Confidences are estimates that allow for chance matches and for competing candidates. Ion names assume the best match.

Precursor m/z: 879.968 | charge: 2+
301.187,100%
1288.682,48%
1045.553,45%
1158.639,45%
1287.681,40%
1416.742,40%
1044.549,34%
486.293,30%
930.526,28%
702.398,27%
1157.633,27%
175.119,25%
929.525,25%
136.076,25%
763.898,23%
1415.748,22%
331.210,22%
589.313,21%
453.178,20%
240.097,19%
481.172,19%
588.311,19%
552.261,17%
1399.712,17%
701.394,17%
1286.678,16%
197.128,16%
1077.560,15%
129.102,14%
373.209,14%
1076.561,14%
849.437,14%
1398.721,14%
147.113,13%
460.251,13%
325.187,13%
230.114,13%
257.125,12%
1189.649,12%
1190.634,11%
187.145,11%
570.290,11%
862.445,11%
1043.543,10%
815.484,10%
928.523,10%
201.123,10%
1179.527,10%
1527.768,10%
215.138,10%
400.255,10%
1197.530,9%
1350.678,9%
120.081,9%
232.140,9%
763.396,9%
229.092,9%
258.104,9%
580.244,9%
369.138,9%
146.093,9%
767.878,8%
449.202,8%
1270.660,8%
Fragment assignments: {"147.113": "y1", "486.293": "y4", "849.437": "y7", "1076.561": "y9", "1189.649": "y10", "570.290": "b5", "129.102": "y1-H2O", "201.123": "a2", "136.076": "Y immonium", "1077.560": "y9 isotope"}
Peptide candidates:
1. EVNNLINIYAEPELK (90%)
Modified residues: none | Elemental formula: C79H127N19O26 | Share of listed intensity explained: 13% | Bonds covered: 5 of 14 | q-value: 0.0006 | Stretches of unproven order: E1-L5, N7-I8, Y9-E11, P12-L14

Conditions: The proteins had been digested by trypsin. Measured on Orbitrap Exploris 480 (HCD).